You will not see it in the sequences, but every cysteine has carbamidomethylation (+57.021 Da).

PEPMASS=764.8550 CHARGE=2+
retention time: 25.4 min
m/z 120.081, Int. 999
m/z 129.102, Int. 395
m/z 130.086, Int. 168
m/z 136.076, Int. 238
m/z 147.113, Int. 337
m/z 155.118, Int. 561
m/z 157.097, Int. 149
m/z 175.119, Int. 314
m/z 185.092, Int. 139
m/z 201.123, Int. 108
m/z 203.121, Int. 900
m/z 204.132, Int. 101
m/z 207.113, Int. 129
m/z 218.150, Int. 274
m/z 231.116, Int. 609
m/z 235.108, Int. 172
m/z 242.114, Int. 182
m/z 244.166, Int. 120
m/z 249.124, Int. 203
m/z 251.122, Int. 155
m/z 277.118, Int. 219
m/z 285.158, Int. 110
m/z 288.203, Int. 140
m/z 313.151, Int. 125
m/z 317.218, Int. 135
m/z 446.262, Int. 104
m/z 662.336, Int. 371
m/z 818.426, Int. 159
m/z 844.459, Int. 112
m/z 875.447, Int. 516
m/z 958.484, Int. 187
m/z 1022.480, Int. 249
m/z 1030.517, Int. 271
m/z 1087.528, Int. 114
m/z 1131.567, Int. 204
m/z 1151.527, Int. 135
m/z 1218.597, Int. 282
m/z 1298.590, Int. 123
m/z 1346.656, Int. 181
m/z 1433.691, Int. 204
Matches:
#1 VMFEM(+15.99)GGVSEEVAK (prob. 0.99)
Mods: oxidation on M5 | Formula: C65H105N15O23S2 | Precursor error: +0.3 ppm | Explained intensity: 63% | Bond coverage: 10 of 13 | Order not shown by the fragments: V1-M2, G7-V8, S9-E10
Peak assignments: 120.081: F immonium, 203.121: a2, 231.116: b2, 875.447: y9, 129.102: y1-H2O, 662.336: y6, 147.113: y1, 218.150: y2, 1022.480: y10, 277.118: int. FE, 249.124: int. FE-CO, 958.484: y10-CH4SO, 130.086: y1-NH3, 818.426: y8, 157.097: int. GV, 317.218: y3, 1151.527: y11, 1298.590: y12, 1087.528: y11-CH4SO, 201.123: y2-NH3, 446.262: y4

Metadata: Digestion was done with trypsin. Instrument: Q Exactive HF (fragmentation by HCD).